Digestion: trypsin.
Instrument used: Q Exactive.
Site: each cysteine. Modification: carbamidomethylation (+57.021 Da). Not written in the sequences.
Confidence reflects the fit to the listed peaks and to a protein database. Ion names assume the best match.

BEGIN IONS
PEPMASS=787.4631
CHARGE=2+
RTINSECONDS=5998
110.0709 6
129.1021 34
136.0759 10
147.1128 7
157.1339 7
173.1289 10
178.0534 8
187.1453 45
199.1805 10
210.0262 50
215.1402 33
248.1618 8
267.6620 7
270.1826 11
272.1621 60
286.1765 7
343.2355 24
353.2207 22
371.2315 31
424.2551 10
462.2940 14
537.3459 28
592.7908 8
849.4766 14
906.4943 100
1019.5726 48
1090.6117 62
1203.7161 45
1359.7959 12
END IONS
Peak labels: {"y1-H2O": 129.1021, "y1": 147.1128, "a2": 187.1453, "b2": 215.1402, "y2": 248.1618, "int IGV": 270.1826, "b3": 272.1621, "a4": 343.2355, "b4-H2O": 353.2207, "b4": 371.2315, "y4": 462.2940, "b6-H2O": 537.3459, "y8": 849.4766, "y9": 906.4943, "y10": 1019.5726, "y11": 1090.6117, "y12": 1203.7161, "y14": 1359.7959}
Candidates:
* TIGVLALGSSNVLTTK	99%
Mods: none
Chemical formula: C69H124N18O23
Calculated mass: 1572.9087 Da
Precursor mass error: +1.9 ppm
Matched intensity: 82%
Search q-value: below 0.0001
Measured neutral mass: 1572.912 Da
Residues whose order the peaks leave open: T1-I2, S9-V12, L13-T14